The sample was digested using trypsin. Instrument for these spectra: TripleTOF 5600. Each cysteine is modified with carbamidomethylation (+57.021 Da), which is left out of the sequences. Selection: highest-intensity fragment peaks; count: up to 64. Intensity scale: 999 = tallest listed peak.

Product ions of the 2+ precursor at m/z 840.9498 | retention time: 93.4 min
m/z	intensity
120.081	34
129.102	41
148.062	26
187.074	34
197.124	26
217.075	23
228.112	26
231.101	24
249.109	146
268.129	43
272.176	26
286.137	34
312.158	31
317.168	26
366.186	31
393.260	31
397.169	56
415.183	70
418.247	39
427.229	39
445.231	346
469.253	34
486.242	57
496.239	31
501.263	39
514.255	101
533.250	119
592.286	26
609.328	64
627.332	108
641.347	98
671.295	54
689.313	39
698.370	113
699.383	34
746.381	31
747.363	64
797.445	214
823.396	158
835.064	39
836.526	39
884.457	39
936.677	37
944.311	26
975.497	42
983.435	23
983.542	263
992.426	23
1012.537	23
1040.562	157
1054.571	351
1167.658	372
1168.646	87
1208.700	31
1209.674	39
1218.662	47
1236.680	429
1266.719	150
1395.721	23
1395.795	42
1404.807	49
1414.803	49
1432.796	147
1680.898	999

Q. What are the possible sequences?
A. EGVEVLAWRPVPVTE [0.99]

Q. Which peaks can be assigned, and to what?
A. 148.062 y1+, 187.074 b2+, 231.101 y2-H2O+, 249.109 y2+, 268.129 b3-H2O+, 286.137 b3+, 397.169 b4-H2O+, 415.183 b4+, 445.231 y4+, 496.239 b5-H2O+, 514.255 b5+, 609.328 b6-H2O+, 627.332 b6+, 641.347 y6+, 698.370 b7+, 797.445 y7+, 884.457 b8+, 983.542 y8+, 1040.562 b9+, 1054.571 y9+, 1167.658 y10+, 1218.662 b11-H2O+, 1236.680 b11+, 1266.719 y11+, 1404.807 a13+, 1414.803 b13-H2O+, 1432.796 b13+, 1680.898 precursor+

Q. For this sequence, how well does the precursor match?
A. The expected m/z is 840.9514, making the error -1.9 ppm.